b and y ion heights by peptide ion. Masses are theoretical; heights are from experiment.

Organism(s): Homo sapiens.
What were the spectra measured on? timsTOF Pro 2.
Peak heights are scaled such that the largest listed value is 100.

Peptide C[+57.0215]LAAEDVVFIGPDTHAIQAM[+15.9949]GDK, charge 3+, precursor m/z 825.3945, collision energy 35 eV
[
274.122 (54%) "b2"
319.161 (34%) "y3"
345.159 (100%) "b3"
416.196 (21%) "b4"
425.210 (12%) "y8(2+)"
466.197 (4%) "y4"
544.264 (22%) "y10(2+)"
545.239 (36%) "b5"
650.304 (32%) "y12(2+)"
660.266 (13%) "b6"
665.292 (19%) "y6"
678.814 (73%) "y13(2+)"
735.356 (33%) "y14(2+)"
759.334 (37%) "b7"
778.376 (21%) "y7"
808.891 (45%) "y15(2+)"
813.385 (15%) "b15(2+)"
849.413 (18%) "y8"
858.403 (28%) "b8"
858.425 (35%) "y16(2+)"
907.959 (20%) "y17(2+)"
965.472 (21%) "y18(2+)"
1005.471 (8%) "b9"
1029.994 (18%) "y19(2+)"
1065.512 (42%) "y20(2+)"
1087.520 (29%) "y10"
1101.031 (15%) "y21(2+)"
1118.555 (12%) "b10"
1299.600 (12%) "y12"
1356.621 (24%) "y13"
1469.705 (9%) "y14"
]

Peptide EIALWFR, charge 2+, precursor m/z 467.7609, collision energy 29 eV
[
243.134 (88%) "b2"
314.171 (100%) "b3"
322.187 (59%) "y2"
508.267 (49%) "y3"
621.351 (85%) "y4"
692.388 (55%) "y5"
805.472 (67%) "y6"
]

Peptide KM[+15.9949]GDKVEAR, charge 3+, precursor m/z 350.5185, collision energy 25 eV
[
359.198 (29%) "y6(2+)"
375.199 (88%) "y3"
448.186 (80%) "b4"
474.267 (100%) "y4"
576.281 (71%) "b5"
717.389 (69%) "y6"
774.410 (60%) "y7"
]